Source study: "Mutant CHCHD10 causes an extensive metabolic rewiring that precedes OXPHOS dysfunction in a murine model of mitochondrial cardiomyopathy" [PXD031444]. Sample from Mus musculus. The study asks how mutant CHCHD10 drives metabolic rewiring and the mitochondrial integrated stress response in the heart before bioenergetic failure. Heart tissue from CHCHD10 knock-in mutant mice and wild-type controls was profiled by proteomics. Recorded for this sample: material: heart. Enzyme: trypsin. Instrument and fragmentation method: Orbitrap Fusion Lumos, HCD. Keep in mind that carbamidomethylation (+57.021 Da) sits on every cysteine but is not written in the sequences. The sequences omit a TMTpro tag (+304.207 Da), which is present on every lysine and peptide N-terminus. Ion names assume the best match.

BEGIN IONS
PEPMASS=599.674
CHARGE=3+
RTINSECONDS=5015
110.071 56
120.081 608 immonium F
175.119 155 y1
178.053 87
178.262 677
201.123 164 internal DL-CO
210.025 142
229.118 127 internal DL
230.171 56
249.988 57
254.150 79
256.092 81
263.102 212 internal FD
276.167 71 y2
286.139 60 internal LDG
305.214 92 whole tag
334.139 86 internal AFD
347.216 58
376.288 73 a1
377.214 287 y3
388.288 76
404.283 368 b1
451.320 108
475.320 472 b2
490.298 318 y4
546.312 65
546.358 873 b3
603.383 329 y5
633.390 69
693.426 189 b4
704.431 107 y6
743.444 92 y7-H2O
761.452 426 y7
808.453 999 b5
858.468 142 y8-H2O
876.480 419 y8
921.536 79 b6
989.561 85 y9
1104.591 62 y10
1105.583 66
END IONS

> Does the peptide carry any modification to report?
None to report.

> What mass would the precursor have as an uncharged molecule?
Evaluating 3 × (m/z − 1.00728) gives 1796.000 Da.

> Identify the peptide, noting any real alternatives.
VAAFDLDGTLITTR (prob. 99%)

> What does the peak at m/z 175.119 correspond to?
The identity of the m/z 175.119 peak is y1: the last residue (R), charge 1+.